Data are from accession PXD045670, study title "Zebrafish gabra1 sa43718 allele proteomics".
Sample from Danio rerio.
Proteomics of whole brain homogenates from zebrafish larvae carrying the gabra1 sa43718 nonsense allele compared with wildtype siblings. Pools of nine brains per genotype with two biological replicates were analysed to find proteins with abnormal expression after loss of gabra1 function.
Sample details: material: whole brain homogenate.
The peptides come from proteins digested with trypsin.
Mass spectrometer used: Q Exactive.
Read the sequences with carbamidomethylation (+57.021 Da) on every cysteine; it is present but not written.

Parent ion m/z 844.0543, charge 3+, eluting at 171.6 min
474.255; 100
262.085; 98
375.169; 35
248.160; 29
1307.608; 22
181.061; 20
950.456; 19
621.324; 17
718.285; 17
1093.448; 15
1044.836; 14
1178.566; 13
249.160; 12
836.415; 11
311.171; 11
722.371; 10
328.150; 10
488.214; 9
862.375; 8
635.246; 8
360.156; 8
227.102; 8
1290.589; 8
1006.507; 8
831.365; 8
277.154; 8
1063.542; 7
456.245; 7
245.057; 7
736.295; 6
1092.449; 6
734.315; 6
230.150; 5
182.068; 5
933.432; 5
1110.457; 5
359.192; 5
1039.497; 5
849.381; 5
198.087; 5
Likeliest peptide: NM[Oxidation]IPFDQM[Oxidation]TIEDLNNTFPETK
Reliability: confident
Alternative assignments: none
Mods: oxidation on M2 and oxidation on M8 | Elemental formula: C109H168N26O39S2 | Monoisotopic mass: 2529.1403 Da | Intensity explained: 81% | Source protein: ATP synthase subunit d, mitochondrial (atp5pd, Q6PC77) | Position in protein: 124-144 | Observed mass: 2529.141 Da
Peak annotations:
474.255; 100 "y4"
262.085; 98 "b2"
375.169; 35 "b3"
248.160; 29 "y2"
1307.608; 22 "y11"
181.061; 20 "n/a"
950.456; 19 "y8"
621.324; 17 "y5"
718.285; 17 "n/a"
1093.448; 15 "n/a"
1044.836; 14 "n/a"
1178.566; 13 "y10"
249.160; 12 "n/a"
836.415; 11 "y7"
311.171; 11 "b3-CH4SO"
722.371; 10 "y6"
328.150; 10 "int(PET)"
488.214; 9 "int(PFDQ)"
862.375; 8 "b7"
635.246; 8 "int(PFDQM[Oxidation])"
360.156; 8 "int(PFD)"
227.102; 8 "int(PE)"
1290.589; 8 "y11-NH3"
1006.507; 8 "n/a"
831.365; 8 "n/a"
277.154; 8 "n/a"
1063.542; 7 "y9"
456.245; 7 "y4-H2O"
245.057; 7 "b2-NH3"
736.295; 6 "int(PFDQM[Oxidation]T)"
1092.449; 6 "b9-H2O"
734.315; 6 "b6"
230.150; 5 "y2-H2O"
182.068; 5 "n/a"
933.432; 5 "y8-NH3"
1110.457; 5 "b9"
359.192; 5 "y3-H2O"
1039.497; 5 "n/a"
849.381; 5 "n/a"
198.087; 5 "b2-CH4SO"